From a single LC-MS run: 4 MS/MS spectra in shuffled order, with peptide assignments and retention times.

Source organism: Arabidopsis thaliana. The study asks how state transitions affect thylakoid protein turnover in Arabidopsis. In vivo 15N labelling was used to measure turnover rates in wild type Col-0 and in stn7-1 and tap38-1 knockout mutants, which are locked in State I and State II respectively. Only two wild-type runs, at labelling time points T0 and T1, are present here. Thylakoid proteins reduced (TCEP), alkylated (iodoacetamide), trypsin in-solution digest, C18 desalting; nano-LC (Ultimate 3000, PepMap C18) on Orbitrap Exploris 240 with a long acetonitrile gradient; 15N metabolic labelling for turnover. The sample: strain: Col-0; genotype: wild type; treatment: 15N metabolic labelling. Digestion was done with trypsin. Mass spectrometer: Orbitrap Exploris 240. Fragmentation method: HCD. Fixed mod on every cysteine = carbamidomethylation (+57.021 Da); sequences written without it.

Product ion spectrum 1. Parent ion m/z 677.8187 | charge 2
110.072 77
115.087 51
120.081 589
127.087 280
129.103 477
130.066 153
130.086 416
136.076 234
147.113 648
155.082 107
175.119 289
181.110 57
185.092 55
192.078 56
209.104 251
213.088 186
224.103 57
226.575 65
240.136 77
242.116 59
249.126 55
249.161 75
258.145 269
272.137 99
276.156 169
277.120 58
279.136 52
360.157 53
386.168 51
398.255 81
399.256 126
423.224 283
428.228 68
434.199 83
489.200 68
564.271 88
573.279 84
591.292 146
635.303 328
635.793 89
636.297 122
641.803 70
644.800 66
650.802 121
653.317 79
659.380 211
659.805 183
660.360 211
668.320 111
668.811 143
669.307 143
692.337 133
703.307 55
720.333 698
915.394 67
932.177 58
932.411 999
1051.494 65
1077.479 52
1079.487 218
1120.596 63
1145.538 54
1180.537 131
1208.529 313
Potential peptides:
1. RDGVYEPDFEK (prob. 99%)
Peak labels: F immonium (120.081) | y(1)-H2O (129.103) | y(1)-NH3 (130.086) | Y immonium (136.076) | y(1) (147.113) | internal PD-CO (185.092) | internal PD (213.088) | internal FE-CO (249.126) | y(2)-H2O (258.145) | b(2) (272.137) | y(2) (276.156) | internal FE (277.120) | internal PDF (360.157) | y(3) (423.224) | b(4) (428.228) | internal EPDF (489.200) | b(5)-H2O (573.279) | b(5) (591.292) | y(5) (635.303) | precursor-H2O(2+) (668.811) | precursor-NH3(2+) (669.307) | a(6) (692.337) | b(6)-NH3 (703.307) | b(6) (720.333) | b(8)-NH3 (915.394) | b(8) (932.411) | a(9) (1051.494) | b(9) (1079.487) | a(10) (1180.537) | b(10) (1208.529)
Eluted at 24.3 min

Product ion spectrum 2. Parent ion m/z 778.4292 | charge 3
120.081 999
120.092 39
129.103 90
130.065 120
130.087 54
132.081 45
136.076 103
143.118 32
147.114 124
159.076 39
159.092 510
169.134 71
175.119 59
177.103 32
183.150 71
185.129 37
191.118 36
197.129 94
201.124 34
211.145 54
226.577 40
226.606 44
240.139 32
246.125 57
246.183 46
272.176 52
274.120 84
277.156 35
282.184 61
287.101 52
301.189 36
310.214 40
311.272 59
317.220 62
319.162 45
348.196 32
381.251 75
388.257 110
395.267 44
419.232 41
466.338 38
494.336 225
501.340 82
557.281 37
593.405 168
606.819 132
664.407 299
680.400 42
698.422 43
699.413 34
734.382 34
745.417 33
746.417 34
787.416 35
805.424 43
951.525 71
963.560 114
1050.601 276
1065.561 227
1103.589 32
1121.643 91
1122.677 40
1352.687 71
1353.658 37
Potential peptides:
1. VPIALVGEN[+0.9840]GNFASWLYIAAVK (prob. 85%)
2. VPIALVGENGN[+0.9840]FASWLYIAAVK (prob. 10%)
The site of the modification is ambiguous.
Peak labels (best match): F immonium (120.081) | y(1)-H2O (129.103) | y(1)-NH3 (130.087) | Y immonium (136.076) | y(1) (147.114) | internal AS (159.076) | W immonium (159.092) | a(2) (169.134) | internal PI-CO (183.150) | internal IA (185.129) | b(2) (197.129) | internal PI (211.145) | internal SW-CO (246.125) | y(2) (246.183) | internal SW (274.120) | internal LY (277.156) | internal PIA (282.184) | internal N[+0.9840]GN (287.101) | b(3) (310.214) | y(3) (317.220) | internal YIA (348.196) | b(4) (381.251) | y(4) (388.257) | internal PIAL (395.267) | internal YIAA (419.232) | a(5) (466.338) | b(5) (494.336) | y(5) (501.340) | b(6) (593.405) | y(6) (664.407) | b(10) (951.525) | y(9) (1050.601) | b(11) (1065.561) | y(10) (1121.643) | b(14)-H2O (1352.687)
Eluted at 95.8 min

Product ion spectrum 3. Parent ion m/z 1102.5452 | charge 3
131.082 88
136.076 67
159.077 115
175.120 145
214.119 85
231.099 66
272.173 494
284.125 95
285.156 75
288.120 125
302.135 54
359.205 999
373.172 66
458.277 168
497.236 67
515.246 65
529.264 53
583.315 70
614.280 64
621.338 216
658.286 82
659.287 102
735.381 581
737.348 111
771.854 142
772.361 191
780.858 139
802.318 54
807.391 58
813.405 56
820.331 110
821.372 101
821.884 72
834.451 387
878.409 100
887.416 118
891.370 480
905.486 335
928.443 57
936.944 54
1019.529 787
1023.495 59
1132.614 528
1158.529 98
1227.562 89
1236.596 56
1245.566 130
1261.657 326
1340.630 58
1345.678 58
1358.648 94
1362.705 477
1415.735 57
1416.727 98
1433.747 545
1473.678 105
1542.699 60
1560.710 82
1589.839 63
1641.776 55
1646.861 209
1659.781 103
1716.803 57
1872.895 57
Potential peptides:
1. SAEYMTHAPLGSLN[+0.9840]SVGGVATEINAVNYVSPR (prob. 99%)
Peak labels: a(2) (131.082) | Y immonium (136.076) | b(2) (159.077) | y(1) (175.120) | internal VN (214.119) | internal TE (231.099) | y(2) (272.173) | internal N[+0.9840]SV-H2O (284.125) | internal NAV (285.156) | b(3) (288.120) | internal N[+0.9840]SV (302.135) | y(3) (359.205) | internal GSLN[+0.9840] (373.172) | y(4) (458.277) | internal PLGSLN[+0.9840] (583.315) | b(12)-H2O(2+) (614.280) | y(5) (621.338) | y(6) (735.381) | b(14)(2+) (737.348) | b(15)-H2O(2+) (771.854) | b(15)-H2O(2+)+i (772.361) | b(15)(2+) (780.858) | b(7)-H2O (802.318) | b(7) (820.331) | b(16)-NH3(2+) (821.884) | y(7) (834.451) | b(18)-H2O(2+) (878.409) | b(18)(2+) (887.416) | b(8) (891.370) | y(8) (905.486) | b(19)-NH3(2+) (928.443) | b(19)(2+) (936.944) | y(9) (1019.529) | y(10) (1132.614) | b(11) (1158.529) | b(12)-H2O (1227.562) | b(25)(2+) (1236.596) | b(12) (1245.566) | y(11) (1261.657) | b(13)-H2O (1340.630) | y(12)-NH3 (1345.678) | b(13) (1358.648) | y(12) (1362.705) | y(13)-H2O (1415.735) | y(13)-NH3 (1416.727) | y(13) (1433.747) | b(14) (1473.678) | b(15)-H2O (1542.699) | b(15) (1560.710) | y(15) (1589.839) | b(16)-H2O (1641.776) | y(16) (1646.861) | b(16) (1659.781) | b(17) (1716.803) | b(19) (1872.895)
Eluted at 67.1 min

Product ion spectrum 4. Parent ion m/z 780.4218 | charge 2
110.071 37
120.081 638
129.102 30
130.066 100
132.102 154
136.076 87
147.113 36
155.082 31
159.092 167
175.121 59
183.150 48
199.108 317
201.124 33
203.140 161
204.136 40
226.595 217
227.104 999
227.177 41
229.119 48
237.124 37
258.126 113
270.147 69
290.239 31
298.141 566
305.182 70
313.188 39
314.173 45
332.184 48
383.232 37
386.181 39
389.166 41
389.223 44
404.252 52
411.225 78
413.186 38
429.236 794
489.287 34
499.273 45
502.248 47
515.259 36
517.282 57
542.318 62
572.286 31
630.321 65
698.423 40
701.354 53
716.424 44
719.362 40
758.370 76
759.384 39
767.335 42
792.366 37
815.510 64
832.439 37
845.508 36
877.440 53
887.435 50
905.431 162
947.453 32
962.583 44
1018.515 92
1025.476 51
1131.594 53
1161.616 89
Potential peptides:
1. WAMLGAAGFIIPEAL (prob. 99%)
Peak labels: F immonium (120.081) | y(1) (132.102) | W immonium (159.092) | internal PE-CO (199.108) | y(2) (203.140) | internal PE (227.104) | internal II (227.177) | b(2) (258.126) | internal PEA (298.141) | internal LGAA (313.188) | y(3)-H2O (314.173) | y(3) (332.184) | b(3) (389.166) | internal AGFI (389.223) | y(4)-H2O (411.225) | y(4) (429.236) | b(4) (502.248) | y(5) (542.318) | b(7) (701.354) | b(8) (758.370) | a(9) (877.440) | b(9)-H2O (887.435) | b(9) (905.431) | b(10) (1018.515) | b(11) (1131.594)
Eluted at 103.0 min